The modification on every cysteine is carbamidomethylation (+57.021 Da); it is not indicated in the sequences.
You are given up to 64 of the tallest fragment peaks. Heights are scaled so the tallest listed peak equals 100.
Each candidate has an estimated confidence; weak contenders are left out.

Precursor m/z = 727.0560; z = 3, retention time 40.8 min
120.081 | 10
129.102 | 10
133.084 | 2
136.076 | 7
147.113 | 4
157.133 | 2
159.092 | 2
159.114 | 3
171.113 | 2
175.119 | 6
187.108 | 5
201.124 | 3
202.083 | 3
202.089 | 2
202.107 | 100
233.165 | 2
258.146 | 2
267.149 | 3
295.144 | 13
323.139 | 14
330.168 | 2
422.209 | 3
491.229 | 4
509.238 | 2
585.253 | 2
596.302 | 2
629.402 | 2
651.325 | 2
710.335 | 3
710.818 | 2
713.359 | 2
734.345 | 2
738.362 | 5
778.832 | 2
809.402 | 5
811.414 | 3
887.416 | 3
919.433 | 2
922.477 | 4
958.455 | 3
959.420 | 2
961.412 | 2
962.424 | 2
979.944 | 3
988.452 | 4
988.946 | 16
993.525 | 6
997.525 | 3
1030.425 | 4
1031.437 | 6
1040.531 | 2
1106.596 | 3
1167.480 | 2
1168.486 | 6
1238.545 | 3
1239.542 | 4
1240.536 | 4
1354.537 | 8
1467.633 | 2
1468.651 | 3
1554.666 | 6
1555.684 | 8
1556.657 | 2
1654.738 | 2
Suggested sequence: VSTDLGSGDKILALASFEVEK
Reliability: strong
Other candidates: none
Molecular formula: C96H159N23O34
Theoretical neutral mass: 2178.1420 Da
Backbone bonds with an ion: 9 of 20
Protein's organism: Homo sapiens
Residues whose order the peaks leave open: T3-I11, F17-E20
Identified fragments:
120.081 | 10 imm. F
129.102 | 10 y1-H2O
133.084 | 2 unknown
136.076 | 7 unknown
147.113 | 4 y1
157.133 | 2 unknown
159.092 | 2 unknown
159.114 | 3 a2
171.113 | 2 unknown
175.119 | 6 unknown
187.108 | 5 b2
201.124 | 3 unknown
202.083 | 3 unknown
202.089 | 2 unknown
202.107 | 100 unknown
233.165 | 2 unknown
258.146 | 2 y2-H2O
267.149 | 3 unknown
295.144 | 13 unknown
323.139 | 14 unknown
330.168 | 2 unknown
422.209 | 3 unknown
491.229 | 4 unknown
509.238 | 2 unknown
585.253 | 2 unknown
596.302 | 2 unknown
629.402 | 2 unknown
651.325 | 2 y5
710.335 | 3 unknown
710.818 | 2 unknown
713.359 | 2 unknown
734.345 | 2 unknown
738.362 | 5 y6
778.832 | 2 unknown
809.402 | 5 y7
811.414 | 3 unknown
887.416 | 3 unknown
919.433 | 2 unknown
922.477 | 4 y8
958.455 | 3 unknown
959.420 | 2 unknown
961.412 | 2 unknown
962.424 | 2 unknown
979.944 | 3 unknown
988.452 | 4 unknown
988.946 | 16 unknown
993.525 | 6 y9
997.525 | 3 unknown
1030.425 | 4 unknown
1031.437 | 6 unknown
1040.531 | 2 y20++
1106.596 | 3 y10
1167.480 | 2 unknown
1168.486 | 6 unknown
1238.545 | 3 unknown
1239.542 | 4 unknown
1240.536 | 4 unknown
1354.537 | 8 unknown
1467.633 | 2 unknown
1468.651 | 3 unknown
1554.666 | 6 unknown
1555.684 | 8 unknown
1556.657 | 2 unknown
1654.738 | 2 unknown

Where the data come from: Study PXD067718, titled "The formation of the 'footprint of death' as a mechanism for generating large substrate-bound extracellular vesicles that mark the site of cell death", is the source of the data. organism=Homo sapiens. Proteolysis: trypsin. Spectra from Orbitrap Eclipse, fragmentation method HCD.